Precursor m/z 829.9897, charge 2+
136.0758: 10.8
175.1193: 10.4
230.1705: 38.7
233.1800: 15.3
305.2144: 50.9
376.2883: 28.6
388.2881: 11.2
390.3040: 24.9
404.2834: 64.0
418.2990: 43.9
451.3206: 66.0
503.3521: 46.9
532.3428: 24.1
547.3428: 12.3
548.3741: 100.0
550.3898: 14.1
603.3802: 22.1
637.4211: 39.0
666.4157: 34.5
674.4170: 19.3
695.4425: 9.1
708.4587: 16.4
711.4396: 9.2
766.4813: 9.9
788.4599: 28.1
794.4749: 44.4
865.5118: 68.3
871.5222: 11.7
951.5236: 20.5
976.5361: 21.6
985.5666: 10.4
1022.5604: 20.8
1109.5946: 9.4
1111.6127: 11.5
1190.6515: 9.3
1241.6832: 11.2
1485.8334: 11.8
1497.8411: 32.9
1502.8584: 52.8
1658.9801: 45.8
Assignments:
451.3206,y1
550.3898,y2
637.4211,y3
708.4587,y4
871.5222,y5
985.5666,y6
1241.6832,y9
418.2990,b1
532.3428,b2
603.3802,b3
674.4170,b4
788.4599,b5
951.5236,b6
1022.5604,b7
1109.5946,b8
1190.6515,b9-H2O
390.3040,a1
1658.9801,parent
136.0758,imm. Y
305.2144,whole tag
Hits:
1. (tmtpro)-INAANYASVK(tmtpro), probability 0.99
Formula: C62[13C]14H125N15[15N]4O21 | Intensity explained: 44% | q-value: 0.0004 | Protein match: Putative protein-lysine deacylase ABHD14B (ABHD14B, Q96IU4) | Species: Homo sapiens | Observed mass: 1657.965 Da

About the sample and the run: Sample from Homo sapiens. Proteolysis was carried out with trypsin. The data come from Q Exactive HF-X. Fragment m/z values are singly charged equivalents where a charge could be assigned, and as recorded otherwise.